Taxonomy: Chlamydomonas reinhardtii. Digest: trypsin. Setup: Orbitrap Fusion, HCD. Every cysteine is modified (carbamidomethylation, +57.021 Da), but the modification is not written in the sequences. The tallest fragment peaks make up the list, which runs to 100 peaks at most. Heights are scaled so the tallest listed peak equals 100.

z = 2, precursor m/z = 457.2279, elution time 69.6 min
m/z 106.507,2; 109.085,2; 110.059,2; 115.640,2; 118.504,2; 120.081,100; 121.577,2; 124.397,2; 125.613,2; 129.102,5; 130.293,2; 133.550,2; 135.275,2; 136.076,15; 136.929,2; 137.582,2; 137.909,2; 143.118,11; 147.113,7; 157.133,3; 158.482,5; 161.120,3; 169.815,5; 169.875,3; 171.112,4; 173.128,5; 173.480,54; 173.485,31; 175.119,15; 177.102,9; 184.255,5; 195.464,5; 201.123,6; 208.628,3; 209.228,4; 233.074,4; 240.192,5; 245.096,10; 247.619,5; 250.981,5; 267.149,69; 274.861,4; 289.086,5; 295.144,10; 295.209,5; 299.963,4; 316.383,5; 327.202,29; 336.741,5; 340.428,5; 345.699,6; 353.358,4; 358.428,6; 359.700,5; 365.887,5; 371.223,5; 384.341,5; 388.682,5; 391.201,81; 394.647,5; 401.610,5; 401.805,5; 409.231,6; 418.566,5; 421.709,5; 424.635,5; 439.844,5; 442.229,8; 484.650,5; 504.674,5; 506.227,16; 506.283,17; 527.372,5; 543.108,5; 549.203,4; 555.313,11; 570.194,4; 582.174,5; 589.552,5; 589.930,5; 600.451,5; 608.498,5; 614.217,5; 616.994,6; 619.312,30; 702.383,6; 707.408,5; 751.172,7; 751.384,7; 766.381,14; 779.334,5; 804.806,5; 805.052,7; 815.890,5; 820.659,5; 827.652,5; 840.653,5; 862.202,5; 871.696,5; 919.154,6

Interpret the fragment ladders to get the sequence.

Precursor record: m/z 457.2279 | charge 2+ | neutral mass 912.441 Da.

y series read C-terminus first; origin at water plus a proton (19.018):
y1 147.113: +128.095 = K
y3 391.201: +244.088 = perhaps D + E, or M(+15.99) + P (order unknown)
y4 506.227: +115.026 = D
y5 619.312: +113.085 = L/I
y6 766.381: +147.069 = F
The whole peptide (MH+) lies 147.07 above the last y ion, matching F

Combined: FFLD(244.088 Da)K. These steps give only the mass of each gap. Each L may be isoleucine.

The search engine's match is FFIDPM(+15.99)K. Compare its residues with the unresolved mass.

PM(+15.99) weighs 244.088, for the gap of 244.088.
The whole peptide comes to 912.442 Da, against 912.441 measured.

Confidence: highly likely
Peak annotations: 147.113 (y1), 391.201 (y3), 506.227 (y4), 619.312 (y5), 766.381 (y6), 295.144 (b2), 129.102 (y1-H2O), 327.202 (y3-CH4SO), 442.229 (y4-CH4SO), 555.313 (y5-CH4SO), 702.383 (y6-CH4SO), 267.149 (a2), 120.081 (immonium F)